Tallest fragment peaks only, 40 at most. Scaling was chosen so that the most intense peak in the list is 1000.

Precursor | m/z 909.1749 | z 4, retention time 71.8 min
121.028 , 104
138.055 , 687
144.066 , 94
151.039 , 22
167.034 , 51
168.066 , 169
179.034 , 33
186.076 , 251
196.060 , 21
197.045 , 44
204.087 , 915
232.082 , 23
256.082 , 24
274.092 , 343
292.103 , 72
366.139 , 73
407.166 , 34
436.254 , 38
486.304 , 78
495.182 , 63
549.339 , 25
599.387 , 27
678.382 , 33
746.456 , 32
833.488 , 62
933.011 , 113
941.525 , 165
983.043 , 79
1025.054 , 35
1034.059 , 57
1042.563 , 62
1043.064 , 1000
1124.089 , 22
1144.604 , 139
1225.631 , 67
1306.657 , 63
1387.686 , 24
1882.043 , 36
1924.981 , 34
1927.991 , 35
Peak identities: [(138.055, "ox HexNAc fragment"), (144.066, "ox HexNAc fragment"), (168.066, "ox HexNAc-2H2O"), (186.076, "ox HexNAc-H2O"), (204.087, "ox HexNAc"), (274.092, "ox NeuAc-H2O"), (292.103, "ox NeuAc"), (366.139, "ox HexHexNAc"), (436.254, "b1"), (486.304, "y4"), (549.339, "b2"), (599.387, "y5"), (678.382, "b3"), (746.456, "y6"), (833.488, "y7"), (941.525, "Y0++"), (1043.064, "Y1++"), (1144.604, "Y2++"), (1225.631, "Y3++"), (1306.657, "Y4++"), (1387.686, "Y5++"), (1882.043, "Y0")]
First choice: (tmtpro)-MIEN(HexNAc4Hex4NeuAc1)GSLSFLPTLR
Chance of being right: 0.90
Modified residues: a TMTpro tag on the N-terminus and an N-glycan of composition HexNAc4Hex4NeuAc1 on N4 | Theoretical neutral mass: 3632.6597 Da | Mass error: +3.0 ppm | Cleavages seen: 7 of 13 | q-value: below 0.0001 | Source protein: Biglycan (BGN, P21810) | Species: Homo sapiens | Precursor neutral mass: 3632.670 Da | Order not fixed by the main ion series: N4-L7, P11-R14

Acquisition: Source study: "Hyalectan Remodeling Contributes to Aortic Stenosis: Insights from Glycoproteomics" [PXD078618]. The material is from Homo sapiens. Conditions of this sample: material: aortic valve leaflet; extract: guanidine HCl extract, glycopeptide enriched (HILIC-Z); multiplexed groups: control valve, noncalcified and calcified regions of diseased valve, pooled reference. Proteins were cut into peptides with trypsin. The instrument was Orbitrap Ascend, and the fragmentation method was HCD.